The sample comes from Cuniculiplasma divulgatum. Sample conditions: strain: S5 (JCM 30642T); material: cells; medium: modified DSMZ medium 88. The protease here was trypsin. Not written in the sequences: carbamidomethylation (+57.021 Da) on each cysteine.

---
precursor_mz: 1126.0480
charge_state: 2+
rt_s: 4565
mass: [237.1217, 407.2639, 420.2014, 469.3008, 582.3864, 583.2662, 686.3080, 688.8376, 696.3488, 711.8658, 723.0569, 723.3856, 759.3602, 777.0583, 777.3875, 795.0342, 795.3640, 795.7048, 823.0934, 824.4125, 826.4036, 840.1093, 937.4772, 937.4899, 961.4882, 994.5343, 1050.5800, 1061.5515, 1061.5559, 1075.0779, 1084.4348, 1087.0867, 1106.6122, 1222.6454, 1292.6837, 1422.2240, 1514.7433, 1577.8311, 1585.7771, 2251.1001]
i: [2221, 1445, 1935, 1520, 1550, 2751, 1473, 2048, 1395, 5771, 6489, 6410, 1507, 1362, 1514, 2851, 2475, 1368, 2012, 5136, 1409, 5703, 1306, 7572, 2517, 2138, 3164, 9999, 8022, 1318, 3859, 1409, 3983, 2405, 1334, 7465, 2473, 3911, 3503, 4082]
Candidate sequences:
1. MIDTPFGIPSAEIEIGDFNGK [low]
Observed mass: 2250.081 Da
Peak identities:
688.8376: y13++
937.4772: y18-H2O++
2251.1001: prec